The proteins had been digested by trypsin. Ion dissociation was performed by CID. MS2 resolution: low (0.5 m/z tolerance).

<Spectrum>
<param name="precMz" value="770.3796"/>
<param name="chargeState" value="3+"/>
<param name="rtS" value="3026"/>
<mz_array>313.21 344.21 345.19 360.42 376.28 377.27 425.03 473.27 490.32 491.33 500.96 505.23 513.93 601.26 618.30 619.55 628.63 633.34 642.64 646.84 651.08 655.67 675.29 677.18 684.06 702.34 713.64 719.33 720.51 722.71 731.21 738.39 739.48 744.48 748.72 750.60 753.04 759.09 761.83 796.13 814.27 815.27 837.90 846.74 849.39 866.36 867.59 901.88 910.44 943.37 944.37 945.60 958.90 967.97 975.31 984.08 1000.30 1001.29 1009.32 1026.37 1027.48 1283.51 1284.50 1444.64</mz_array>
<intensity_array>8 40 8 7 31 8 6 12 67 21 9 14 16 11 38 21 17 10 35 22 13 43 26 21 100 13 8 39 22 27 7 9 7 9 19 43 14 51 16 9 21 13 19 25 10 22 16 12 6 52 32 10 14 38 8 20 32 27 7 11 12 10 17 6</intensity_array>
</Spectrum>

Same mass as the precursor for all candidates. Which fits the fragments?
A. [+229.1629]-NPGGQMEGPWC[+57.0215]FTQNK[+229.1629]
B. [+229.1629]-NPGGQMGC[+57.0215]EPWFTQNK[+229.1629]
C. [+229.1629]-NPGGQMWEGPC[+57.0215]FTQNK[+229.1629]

[+229.1629]-NPGGQMEGPWC[+57.0215]FTQNK[+229.1629], option A. Number of matched b and y ions: 16 for A, 9 for B and 14 for C.

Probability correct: 99%
Peak annotations: 684.06 = y(9)++, 490.32 = y(2)+, 943.37 = b(7)+, 655.67 = y(8)++, 344.21 = b(1)+, 719.33 = y(4)+, 618.30 = y(3)+, 642.64 = b(10)++, 944.37 = b(7)+ 13C, 1000.30 = b(8)+, 376.28 = y(1)+, 722.71 = b(11)++, 846.74 = b(13)++, 866.36 = y(5)+, 720.51 = y(4)+ 13C, 814.27 = b(6)+, 491.33 = y(2)+ 13C, 748.72 = y(10)++, 513.93 = y(6)++, 815.27 = b(6)+ 13C, 702.34 = y(4)-NH3+, 473.27 = y(2)-NH3+, 1026.37 = y(6)+, 601.26 = y(3)-NH3+, 849.39 = y(5)-NH3+, 1283.51 = b(10)+, 633.34 = b(10)-H2O++, 500.96 = b(8)++, 377.27 = y(1)+ 13C, 1009.32 = y(6)-NH3+, 360.42 = y(4)++, 910.44 = b(14)++